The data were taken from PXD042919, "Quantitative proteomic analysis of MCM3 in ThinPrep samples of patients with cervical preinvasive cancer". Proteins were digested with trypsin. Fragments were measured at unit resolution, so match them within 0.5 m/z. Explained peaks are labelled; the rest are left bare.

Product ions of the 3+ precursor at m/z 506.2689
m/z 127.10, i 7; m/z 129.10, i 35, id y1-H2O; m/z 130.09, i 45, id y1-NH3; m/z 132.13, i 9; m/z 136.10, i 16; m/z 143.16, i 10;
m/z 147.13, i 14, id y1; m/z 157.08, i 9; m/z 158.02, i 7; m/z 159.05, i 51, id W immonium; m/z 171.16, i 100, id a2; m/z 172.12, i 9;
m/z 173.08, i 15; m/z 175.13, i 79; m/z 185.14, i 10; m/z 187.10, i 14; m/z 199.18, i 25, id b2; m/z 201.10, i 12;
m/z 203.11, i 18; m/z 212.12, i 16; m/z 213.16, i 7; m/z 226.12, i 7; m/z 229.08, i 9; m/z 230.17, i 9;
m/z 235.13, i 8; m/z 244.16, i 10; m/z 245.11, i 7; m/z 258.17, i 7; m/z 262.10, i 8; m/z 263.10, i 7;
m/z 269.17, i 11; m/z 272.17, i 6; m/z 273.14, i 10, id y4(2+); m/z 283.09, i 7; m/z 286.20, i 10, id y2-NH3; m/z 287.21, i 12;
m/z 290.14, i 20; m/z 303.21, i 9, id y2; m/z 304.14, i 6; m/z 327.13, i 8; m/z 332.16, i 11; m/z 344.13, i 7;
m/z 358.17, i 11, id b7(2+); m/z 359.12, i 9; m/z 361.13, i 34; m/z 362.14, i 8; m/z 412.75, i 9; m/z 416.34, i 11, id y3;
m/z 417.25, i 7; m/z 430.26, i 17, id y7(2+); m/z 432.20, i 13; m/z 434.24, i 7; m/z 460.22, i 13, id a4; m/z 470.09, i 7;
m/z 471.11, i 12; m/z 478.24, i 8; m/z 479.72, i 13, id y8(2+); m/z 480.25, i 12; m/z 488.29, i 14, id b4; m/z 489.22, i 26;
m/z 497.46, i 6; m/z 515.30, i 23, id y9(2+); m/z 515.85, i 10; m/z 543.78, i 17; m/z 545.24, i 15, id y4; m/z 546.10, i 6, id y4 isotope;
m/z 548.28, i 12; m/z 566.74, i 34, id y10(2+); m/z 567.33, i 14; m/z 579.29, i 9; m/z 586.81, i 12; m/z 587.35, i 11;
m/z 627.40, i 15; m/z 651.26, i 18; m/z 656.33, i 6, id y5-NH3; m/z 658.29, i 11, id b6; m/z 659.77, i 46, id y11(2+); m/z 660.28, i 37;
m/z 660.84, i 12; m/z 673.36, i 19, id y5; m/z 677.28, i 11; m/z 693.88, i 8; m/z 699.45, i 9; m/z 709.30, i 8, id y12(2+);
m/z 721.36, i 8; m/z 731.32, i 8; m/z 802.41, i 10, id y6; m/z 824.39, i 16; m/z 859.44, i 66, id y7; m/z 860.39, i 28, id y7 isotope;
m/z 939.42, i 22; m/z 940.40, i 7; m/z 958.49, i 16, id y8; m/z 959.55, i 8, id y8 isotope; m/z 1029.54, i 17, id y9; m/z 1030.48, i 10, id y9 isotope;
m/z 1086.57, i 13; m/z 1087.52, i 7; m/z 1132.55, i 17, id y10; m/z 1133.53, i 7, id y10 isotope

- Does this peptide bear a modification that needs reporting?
  Negative.

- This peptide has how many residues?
  Length: 13 residues.

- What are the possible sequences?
  1. VVWCAVGEQELRK (near certain)

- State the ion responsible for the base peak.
  At m/z 171.16 the ion is a2, which denotes the first 2 residues (VV), charge 1+, minus CO.